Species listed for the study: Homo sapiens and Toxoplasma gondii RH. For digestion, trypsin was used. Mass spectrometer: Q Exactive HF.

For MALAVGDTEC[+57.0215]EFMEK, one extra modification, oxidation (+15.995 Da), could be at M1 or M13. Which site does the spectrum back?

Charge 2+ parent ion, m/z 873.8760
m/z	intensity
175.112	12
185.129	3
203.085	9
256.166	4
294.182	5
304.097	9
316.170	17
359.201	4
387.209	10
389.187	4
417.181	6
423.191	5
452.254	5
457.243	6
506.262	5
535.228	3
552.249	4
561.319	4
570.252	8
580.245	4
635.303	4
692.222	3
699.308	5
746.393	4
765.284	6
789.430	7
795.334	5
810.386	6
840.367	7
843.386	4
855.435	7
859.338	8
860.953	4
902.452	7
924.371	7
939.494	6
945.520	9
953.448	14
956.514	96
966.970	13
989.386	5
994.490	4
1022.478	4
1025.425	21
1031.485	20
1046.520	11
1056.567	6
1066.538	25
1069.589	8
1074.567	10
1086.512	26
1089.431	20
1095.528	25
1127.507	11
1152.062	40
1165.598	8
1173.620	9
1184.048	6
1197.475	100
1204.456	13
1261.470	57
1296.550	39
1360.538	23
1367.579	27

The answer is M13, corresponding to MALAVGDTEC[+57.0215]EFM[+15.9949]EK. Putting the modification on M13 matches y8 at 1089.431, y10 at 1261.470 and y11 at 1360.538; putting it on M1 does not.

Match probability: 0.99
Ions assigned: 423.191 is y3; 570.252 is y4; 699.308 is y5; 859.338 is y6; 1089.431 is y8; 1204.456 is y9; 1261.470 is y10; 1360.538 is y11; 203.085 is b2; 316.170 is b3; 387.209 is b4; 506.262 is y4-64; 552.249 is y4-18; 635.303 is y5-64; 795.334 is y6-64; 1025.425 is y8-64; 1197.475 is y10-64; 1296.550 is y11-64; 1367.579 is y12-64; 256.166 is int. ALA